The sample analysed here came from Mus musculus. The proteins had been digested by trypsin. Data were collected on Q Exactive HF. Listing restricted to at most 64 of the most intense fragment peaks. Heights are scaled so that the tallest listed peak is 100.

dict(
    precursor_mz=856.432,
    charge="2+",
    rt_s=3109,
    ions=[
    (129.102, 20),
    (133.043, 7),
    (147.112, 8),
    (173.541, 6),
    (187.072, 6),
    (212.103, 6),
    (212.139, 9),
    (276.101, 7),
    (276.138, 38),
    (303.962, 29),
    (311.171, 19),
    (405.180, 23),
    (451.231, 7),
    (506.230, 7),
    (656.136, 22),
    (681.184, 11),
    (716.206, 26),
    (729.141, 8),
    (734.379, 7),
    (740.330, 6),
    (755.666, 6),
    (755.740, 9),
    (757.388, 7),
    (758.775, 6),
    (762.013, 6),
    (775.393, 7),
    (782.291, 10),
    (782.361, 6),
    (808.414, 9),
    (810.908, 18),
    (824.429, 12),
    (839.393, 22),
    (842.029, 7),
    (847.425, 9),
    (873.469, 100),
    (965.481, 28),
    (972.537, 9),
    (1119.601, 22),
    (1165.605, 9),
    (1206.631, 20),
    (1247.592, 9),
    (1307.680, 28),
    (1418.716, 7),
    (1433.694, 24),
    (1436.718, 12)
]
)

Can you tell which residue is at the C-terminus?
Lysine, symbol K.

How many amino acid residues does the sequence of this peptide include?
A total of 15 residues.

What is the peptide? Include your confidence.
1. M(+15.99)KETSFVPLNTATEK - very strong

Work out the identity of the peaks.
y1-H2O	129.102
y1	147.112
b2-CH4SO	212.139
b2	276.138
b3	405.180
b4	506.230
b6	740.330
b7-CH4SO	775.393
p-CH4SO++	824.429
b7	839.393
p-H2O++	847.425
y8	873.469
y9	972.537
y10	1119.601
y11	1206.631
b11-NH3	1247.592
y12	1307.680
b13-H2O	1418.716
b13	1436.718